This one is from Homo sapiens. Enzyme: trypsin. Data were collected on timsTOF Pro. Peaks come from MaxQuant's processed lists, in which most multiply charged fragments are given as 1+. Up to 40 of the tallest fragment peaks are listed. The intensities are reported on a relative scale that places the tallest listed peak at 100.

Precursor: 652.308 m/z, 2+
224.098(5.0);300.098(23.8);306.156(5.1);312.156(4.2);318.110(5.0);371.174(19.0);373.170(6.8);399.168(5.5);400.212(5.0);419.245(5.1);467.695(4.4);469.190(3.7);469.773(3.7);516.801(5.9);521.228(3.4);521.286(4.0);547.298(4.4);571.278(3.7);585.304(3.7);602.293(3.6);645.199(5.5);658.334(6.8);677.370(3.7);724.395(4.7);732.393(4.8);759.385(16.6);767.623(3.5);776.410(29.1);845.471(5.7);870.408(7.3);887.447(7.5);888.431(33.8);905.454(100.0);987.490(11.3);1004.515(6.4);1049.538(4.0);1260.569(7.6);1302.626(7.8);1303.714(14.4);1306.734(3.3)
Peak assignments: {"306.16": "y(2)", "419.25": "y(3)", "547.30": "y(4)", "776.41": "y(6)", "905.45": "y(7)", "1004.52": "y(8)", "300.10": "b(3)", "399.17": "b(4)", "658.33": "y(5)-NH3", "759.39": "y(6)-NH3", "887.45": "y(7)-H2O", "888.43": "y(7)-NH3", "987.49": "y(8)-NH3", "371.17": "a(4)"}
Matches: {"AD(-18.01)MVETQQLMR": "85%"}
Elemental formula: C53H90N16O18S2
Calculated monoisotopic mass: 1302.6060 Da
Explained intensity: 67%
Bond coverage: 6 of 10
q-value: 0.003
Source protein: EH domain-containing protein 2 (EHD2, Q9NZN4)
Protein positions: 221-231
Protein's organism: Homo sapiens